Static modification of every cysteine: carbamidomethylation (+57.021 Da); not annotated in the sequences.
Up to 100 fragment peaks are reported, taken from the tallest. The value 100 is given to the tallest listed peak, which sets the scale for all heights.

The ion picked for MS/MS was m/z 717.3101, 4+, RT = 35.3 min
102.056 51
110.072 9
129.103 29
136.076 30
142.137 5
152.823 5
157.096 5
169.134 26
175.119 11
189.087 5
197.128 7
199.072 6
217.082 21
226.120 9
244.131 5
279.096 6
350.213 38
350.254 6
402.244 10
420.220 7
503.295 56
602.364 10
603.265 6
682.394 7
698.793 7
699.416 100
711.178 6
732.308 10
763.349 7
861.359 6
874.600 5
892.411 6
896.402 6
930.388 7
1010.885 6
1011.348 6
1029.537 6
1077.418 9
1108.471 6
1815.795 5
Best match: KDEETEESEYDSEHENSEPVTNIR
P(correct): 0.90
Modified residues: none
Calculated mass: 2865.2060 Da
Matched intensity: 79%
Bonds covered: 11 of 23
Protein: Pericentriolar material 1 protein (PCM1, Q15154)
Protein's organism: Homo sapiens
Residues whose order the peaks leave open: K1-D2, E3-T5, S8-E9, Y10-E15, N16-E18, N22-I23
Annotation: 175.119 (y(1)) | 402.244 (y(3)) | 503.295 (y(4)) | 602.364 (y(5)) | 699.416 (y(6)) | 350.213 (y(6)^2+) | 1029.537 (y(9)) | 244.131 (b(2)) | 603.265 (b(5)) | 732.308 (b(6)) | 861.359 (b(7)) | 1077.418 (b(9)) | 682.394 (y(6)-NH3) | 226.120 (b(2)-H2O) | 1010.885 (b(17)-H2O^2+) | 169.134 (int. PV-CO) | 189.087 (int. ES-CO) | 197.128 (int. PV) | 199.072 (int. ES-H2O) | 217.082 (int. ES) | 279.096 (int. YD) | 102.056 (E immonium) | 110.072 (H immonium) | 136.076 (Y immonium)

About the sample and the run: organism=Homo sapiens. Experimental condition: material: kidney tissue; method: LC-MS/MS, Q Exactive HF. For digestion, trypsin was used. Ion dissociation was performed by HCD.